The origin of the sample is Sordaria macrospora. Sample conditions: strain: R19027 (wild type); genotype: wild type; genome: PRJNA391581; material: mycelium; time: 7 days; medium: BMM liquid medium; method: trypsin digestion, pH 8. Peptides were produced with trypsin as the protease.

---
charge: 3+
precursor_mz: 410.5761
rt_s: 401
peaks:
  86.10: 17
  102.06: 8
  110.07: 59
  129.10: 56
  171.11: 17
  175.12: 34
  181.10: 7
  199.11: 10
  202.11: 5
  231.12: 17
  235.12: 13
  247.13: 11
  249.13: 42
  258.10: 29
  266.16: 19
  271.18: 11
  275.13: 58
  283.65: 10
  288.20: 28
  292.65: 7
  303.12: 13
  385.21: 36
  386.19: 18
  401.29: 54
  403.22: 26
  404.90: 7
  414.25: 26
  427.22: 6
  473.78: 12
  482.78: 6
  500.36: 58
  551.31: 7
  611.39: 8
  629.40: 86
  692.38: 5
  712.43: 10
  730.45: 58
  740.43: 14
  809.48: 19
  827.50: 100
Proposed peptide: KHHPTEVILR (confidence 99%)
Molecular formula: C55H92N18O14
Mass error: +2.0 ppm
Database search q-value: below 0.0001
Protein: Nup53p-like protein (SMACR_05469, A0A8S8ZDG6)
Residues: 116-125
Species: Sordaria macrospora
Ion assignments:
827.50  y7
629.40  y5
110.07  imm. H
500.36  y4
275.13  int HH
730.45  y6
401.29  y3
249.13  b2-NH3
385.21  b3-H2O
175.12  y1
288.20  y2
403.22  b3
414.25  y7^2+
266.16  b2
809.48  y7-H2O
386.19  b3-NH3
86.10  imm. L/I
171.11  int PT-CO
235.12  int HP
473.78  y8-H2O^2+
247.13  int HH-CO
271.18  y2-NH3
712.43  y6-H2O
199.11  int PT
611.39  y5-H2O
102.06  imm. E
551.31  y9^2+
181.10  int PT-H2O
292.65  b5-NH3^2+
404.90  precursor-NH3^3+
427.22  int PTEV
482.78  y8^2+